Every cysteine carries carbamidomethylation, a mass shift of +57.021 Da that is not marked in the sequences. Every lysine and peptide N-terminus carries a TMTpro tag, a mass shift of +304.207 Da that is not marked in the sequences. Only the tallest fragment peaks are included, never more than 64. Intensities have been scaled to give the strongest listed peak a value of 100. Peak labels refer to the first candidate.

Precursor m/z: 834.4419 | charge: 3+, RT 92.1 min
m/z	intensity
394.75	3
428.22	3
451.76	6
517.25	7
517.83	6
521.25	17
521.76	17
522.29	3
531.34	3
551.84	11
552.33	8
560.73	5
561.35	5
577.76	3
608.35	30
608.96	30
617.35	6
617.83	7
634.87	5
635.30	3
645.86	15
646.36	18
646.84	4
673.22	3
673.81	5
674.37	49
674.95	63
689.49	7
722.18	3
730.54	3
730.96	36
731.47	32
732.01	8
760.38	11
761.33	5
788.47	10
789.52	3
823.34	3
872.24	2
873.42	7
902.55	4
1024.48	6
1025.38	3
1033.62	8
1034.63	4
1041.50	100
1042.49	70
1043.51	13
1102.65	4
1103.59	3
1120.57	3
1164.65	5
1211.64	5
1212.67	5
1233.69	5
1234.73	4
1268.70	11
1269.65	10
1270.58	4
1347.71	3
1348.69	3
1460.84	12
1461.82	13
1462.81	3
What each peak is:
531.34: y5
646.36: y6 +D
760.38: y7 +N
873.42: y8 +L
1041.50: y10 +PA
521.25: y10(2+)
577.76: y11(2+) +L
1211.64: y12 +G
1268.70: y13 +G
634.87: y13(2+)
689.49: b4
788.47: b5 +V
902.55: b6 +N
1033.62: b7 +M
1120.57: b8 +S
1233.69: b9 +I
645.86: b10(2+) +G
1347.71: b11 +G
674.37: b11(2+)
1460.84: b12 +L
730.96: b12(2+)
1024.48: y10-NH3
1102.65: b8-H2O
761.33: y7 isotope
789.52: b5 isotope
1025.38: y10-NH3 isotope
1034.63: b7 isotope
1042.49: y10 isotope
1234.73: b9 isotope
1269.65: y13 isotope
1461.82: b12 isotope
Proposed sequence: GVDIVNMSIGGLPALNDGNNAR - 99%
PTMs: only the fixed ones
Matched intensity: 59%
Backbone bonds with an ion: 13 of 21
From protein: Outer membrane stress sensor protease DegS (KY5_2774, A0A291Q840)
Neutral mass: 2500.304 Da
Order taken from the database: G1-I4, P13-A14, G18-R22

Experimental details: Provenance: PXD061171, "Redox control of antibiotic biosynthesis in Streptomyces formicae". The sample derives from Streptomyces formicae. The sample: material: whole-cell biomass; medium: SFM agar; time: 5 days growth. Digestion was done with trypsin. The spectra come from Orbitrap Eclipse, and fragmentation was by CID. The fragment scans are low resolution (about ±0.5 m/z).